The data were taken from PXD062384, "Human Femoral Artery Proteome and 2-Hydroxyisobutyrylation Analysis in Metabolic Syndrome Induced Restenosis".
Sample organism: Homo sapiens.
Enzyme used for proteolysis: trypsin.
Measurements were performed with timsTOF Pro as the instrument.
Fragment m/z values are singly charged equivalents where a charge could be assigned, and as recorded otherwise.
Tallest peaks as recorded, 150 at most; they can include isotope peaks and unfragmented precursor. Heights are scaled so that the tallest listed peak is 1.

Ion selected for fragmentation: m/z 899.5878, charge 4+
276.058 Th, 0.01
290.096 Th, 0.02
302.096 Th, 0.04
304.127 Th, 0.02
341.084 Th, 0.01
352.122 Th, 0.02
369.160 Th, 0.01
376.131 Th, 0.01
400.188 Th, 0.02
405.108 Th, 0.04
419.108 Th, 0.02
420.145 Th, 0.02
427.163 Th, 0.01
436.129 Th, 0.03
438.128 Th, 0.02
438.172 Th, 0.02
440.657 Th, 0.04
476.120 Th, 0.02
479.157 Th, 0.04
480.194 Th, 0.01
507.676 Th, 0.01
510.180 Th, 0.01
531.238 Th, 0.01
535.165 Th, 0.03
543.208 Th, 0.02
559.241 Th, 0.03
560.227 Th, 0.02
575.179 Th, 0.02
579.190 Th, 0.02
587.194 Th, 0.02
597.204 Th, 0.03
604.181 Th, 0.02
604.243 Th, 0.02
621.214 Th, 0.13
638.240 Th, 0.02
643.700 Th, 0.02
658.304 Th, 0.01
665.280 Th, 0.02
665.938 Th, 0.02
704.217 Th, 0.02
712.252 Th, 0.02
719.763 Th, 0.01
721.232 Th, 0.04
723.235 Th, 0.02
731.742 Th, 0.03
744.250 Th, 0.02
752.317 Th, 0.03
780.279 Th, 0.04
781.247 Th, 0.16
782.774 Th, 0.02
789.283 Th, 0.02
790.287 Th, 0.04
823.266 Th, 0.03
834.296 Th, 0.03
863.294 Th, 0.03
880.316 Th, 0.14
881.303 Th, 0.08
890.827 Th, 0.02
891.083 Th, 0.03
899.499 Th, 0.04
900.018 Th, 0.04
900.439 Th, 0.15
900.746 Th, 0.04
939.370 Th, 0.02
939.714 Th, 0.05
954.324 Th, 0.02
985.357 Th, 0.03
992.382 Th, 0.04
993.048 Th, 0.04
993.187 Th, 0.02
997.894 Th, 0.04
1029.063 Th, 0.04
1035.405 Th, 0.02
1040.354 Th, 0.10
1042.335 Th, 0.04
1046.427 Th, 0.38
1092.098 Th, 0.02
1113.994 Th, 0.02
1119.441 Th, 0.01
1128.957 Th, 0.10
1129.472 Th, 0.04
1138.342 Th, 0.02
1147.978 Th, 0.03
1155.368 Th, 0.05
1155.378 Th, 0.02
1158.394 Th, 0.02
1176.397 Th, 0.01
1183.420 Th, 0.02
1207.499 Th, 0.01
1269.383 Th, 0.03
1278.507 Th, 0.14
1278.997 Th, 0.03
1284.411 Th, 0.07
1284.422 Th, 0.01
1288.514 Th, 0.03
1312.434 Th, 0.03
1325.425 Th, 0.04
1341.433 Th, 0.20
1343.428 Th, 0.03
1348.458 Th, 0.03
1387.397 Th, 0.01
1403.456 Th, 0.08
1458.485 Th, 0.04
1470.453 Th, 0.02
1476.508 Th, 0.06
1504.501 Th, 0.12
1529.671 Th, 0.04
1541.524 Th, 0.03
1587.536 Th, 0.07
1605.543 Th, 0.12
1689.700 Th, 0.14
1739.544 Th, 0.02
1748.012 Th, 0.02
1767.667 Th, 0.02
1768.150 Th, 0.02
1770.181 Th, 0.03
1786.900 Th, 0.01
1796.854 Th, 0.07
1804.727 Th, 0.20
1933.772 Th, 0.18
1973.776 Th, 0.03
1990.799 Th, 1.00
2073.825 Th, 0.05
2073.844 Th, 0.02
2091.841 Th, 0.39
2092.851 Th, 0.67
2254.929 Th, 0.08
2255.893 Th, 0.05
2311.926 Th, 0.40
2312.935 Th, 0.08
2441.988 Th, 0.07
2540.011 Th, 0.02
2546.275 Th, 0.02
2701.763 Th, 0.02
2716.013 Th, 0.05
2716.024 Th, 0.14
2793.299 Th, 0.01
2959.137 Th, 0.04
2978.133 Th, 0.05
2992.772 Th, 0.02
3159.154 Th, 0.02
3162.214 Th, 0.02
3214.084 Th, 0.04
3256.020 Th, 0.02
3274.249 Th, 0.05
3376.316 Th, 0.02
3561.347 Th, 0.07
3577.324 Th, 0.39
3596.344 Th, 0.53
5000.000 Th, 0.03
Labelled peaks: 559.241 (y4), 1529.671 (y12), 1689.700 (y13 +C(cam)), 1804.727 (y14 +D), 1933.772 (y15 +E), 1990.799 (y16 +G), 2091.841 (y17 +T), 1046.427 (y17^2+), 2254.929 (y18 +Y), 2311.926 (y19 +G), 1278.507 (y21^2+ +DE), 2716.024 (y22 +C(cam)), 992.382 (y24^3+ +C(cam)V), 3274.249 (y27 +NGQ), 1092.098 (y27^3+), 436.129 (b3 +C(cys)VN), 621.214 (b5 +GQ), 781.247 (b6 +C(cam)), 880.316 (b7 +V), 1040.354 (b8 +C(cam)), 1155.368 (b9 +D), 1284.411 (b10 +E), 1341.433 (b11 +G), 1504.501 (b12 +Y), 1605.543 (b13 +T), 1973.776 (y16-17), 2073.825 (y17-18), 1119.441 (y18-17^2+), 419.108 (b3-17), 604.181 (b5-17), 863.294 (b7-17), 1138.342 (b9-17), 1587.536 (b13-18), 1476.508 (a12), 302.096 (internal-DEG), 376.131 (internal-C(cam)SQ), 405.108 (internal-C(cam)DE), 535.165 (internal-C(cam)VC(cam)D), 2092.851 (y17 M+1), 2312.935 (y19 M+1)
Best candidate: C(cys)VNGQC(cam)VC(cam)DEGYTGEDC(cam)SQLRC(cam)PNDC(cam)HSR, probability 85%; none of these, probability 15%
Calculated monoisotopic mass: 3594.3204 Da
Precursor error: +0.5 ppm
Matched intensity: 58%
Cleavages seen: 16 of 28
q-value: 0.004
Precursor neutral mass: 3594.322 Da
Residues the ladder does not order: C1-V2, G4-Q5, S18-D25, C26-R29